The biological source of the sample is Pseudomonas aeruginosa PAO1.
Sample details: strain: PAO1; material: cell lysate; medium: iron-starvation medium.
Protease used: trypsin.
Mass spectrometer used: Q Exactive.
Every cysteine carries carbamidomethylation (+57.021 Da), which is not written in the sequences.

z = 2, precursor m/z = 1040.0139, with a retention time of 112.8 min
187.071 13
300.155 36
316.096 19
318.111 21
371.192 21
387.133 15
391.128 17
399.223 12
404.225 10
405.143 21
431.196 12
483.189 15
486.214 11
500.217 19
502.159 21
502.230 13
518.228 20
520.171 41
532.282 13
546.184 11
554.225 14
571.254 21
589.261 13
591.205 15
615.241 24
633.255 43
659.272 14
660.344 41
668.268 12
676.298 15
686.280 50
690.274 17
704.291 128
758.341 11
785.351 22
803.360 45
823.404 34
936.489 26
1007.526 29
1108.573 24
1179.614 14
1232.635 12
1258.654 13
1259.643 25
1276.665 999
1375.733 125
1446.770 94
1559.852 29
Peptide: DSMGELAVPATALYGAQTQR
ID confidence: confident
Precursor mass error: +1.4 ppm | Cleavages seen: 13 of 19 | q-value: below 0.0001 | Protein: Fumarate hydratase class II 2 (fumC2, Q51404) | Precursor neutral mass: 2078.013 Da | Order not fixed by the main ion series: D1-G4, G15-A16, T18-R20
Annotation: int(GE) = 187.071, int(GEL) = 300.155, b3-H2O = 316.096, int(MGE) = 318.111, int(GELA) = 371.192, b4 = 391.128, y3 = 404.225, int(SMGE) = 405.143, int(MGEL) = 431.196, b5-H2O = 502.159, b5 = 520.171, y4 = 532.282, b6-H2O = 615.241, b6 = 633.255, y6 = 660.344, a7 = 676.298, b7-H2O = 686.280, b7 = 704.291, b8-H2O = 785.351, b8 = 803.360, y7 = 823.404, y8 = 936.489, y9 = 1007.526, y10 = 1108.573, y11 = 1179.614, y12-H2O = 1258.654, y12-NH3 = 1259.643, y12 = 1276.665, y13 = 1375.733, y14 = 1446.770, y15 = 1559.852